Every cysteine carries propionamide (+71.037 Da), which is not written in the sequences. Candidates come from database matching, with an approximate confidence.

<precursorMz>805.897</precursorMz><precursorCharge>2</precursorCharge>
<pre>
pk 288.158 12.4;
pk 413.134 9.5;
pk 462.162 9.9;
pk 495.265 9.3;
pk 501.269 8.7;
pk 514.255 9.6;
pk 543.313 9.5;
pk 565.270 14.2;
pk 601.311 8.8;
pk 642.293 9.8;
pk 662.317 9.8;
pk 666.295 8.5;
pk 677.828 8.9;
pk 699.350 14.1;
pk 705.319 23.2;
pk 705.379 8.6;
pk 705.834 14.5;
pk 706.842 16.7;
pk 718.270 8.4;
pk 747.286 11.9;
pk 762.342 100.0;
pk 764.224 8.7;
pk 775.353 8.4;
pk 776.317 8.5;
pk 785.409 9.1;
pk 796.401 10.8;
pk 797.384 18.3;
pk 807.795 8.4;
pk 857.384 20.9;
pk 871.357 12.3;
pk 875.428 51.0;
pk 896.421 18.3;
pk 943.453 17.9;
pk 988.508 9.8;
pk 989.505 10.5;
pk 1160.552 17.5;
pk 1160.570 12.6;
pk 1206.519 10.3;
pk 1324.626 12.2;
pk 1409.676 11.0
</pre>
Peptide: TVSYN[+0.9840]GILGPECGTK 0.90
Modified residues: deamidation on N5; Molecular formula: C69H111N17O25S; Theoretical neutral mass: 1609.7658 Da; Share of listed intensity explained: 47%; Backbone bonds with an ion: 7 of 14; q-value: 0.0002; Source protein: Protein-glutamine gamma-glutamyltransferase 2 (TGM2, P21980); Protein's organism: Homo sapiens; Stretches of unproven order: T1-V2, N5-G6, P10-K15
Fragment ions: 705.319: y6, 762.342: y7, 875.428: y8, 988.508: y9, 1160.570: y11, 662.317: y12++, 705.834: y13++, 288.158: b3, 514.255: y10-H2O++, 797.384: parent-NH3++, 462.162: internal ECGT, 989.505: y9 iso1

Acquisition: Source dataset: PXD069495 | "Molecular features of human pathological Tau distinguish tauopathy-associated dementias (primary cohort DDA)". Sample: Homo sapiens. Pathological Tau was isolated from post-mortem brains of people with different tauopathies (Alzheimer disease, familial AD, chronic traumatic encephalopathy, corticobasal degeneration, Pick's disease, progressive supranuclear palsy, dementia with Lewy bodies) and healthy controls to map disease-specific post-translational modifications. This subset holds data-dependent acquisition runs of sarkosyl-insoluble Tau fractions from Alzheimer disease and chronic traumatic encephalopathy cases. The sample: material: cerebral cortex; clinical group: Alzheimer disease; extract: sarkosyl-insoluble fraction. The digestion used trypsin. Measurements were performed with timsTOF Pro as the instrument.